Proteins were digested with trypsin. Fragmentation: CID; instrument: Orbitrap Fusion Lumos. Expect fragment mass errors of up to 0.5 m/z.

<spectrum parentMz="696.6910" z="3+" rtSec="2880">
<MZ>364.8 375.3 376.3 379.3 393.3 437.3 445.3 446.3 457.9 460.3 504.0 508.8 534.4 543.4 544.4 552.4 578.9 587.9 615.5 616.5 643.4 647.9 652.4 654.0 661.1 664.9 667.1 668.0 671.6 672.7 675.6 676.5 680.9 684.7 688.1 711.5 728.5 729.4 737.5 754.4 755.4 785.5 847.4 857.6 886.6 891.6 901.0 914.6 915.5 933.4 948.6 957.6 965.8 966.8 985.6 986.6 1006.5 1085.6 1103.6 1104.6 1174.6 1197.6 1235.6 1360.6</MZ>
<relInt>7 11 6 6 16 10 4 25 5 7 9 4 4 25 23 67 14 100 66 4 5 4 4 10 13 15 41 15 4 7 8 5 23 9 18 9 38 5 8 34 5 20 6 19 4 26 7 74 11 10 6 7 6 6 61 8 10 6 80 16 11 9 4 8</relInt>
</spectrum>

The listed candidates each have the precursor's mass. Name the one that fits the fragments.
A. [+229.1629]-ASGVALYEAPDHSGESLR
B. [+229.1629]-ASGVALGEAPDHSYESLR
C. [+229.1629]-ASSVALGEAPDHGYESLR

B fits best. The counts of b and y ions that match are 18 for A, 27 for B and 7 for C.

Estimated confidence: near certain, 99%
Fragment assignments: y3 = 375.3, y6 = 754.4, y7(2+) = 446.3, y8 = 1006.5, y8(2+) = 504.0, y9 = 1103.6, y9(2+) = 552.4, y10 = 1174.6, y10(2+) = 587.9, y11(2+) = 652.4, y12 = 1360.6, y12(2+) = 680.9, y13(2+) = 737.5, b3 = 445.3, b5 = 615.5, b6 = 728.5, b7 = 785.5, b7(2+) = 393.3, b8 = 914.6, b9 = 985.6, b11 = 1197.6, b13(2+) = 711.5, b15(2+) = 857.6, b16(2+) = 901.0, b17(2+) = 957.6, y9-H2O = 1085.6, y10-H2O(2+) = 578.9, y11-H2O(2+) = 643.4, b17-H2O(2+) = 948.6, a8 = 886.6, b5 iso1 = 616.5, b6 iso1 = 729.4, y6 iso1 = 755.4, b8 iso1 = 915.5, b9 iso1 = 986.6, y9 iso1 = 1104.6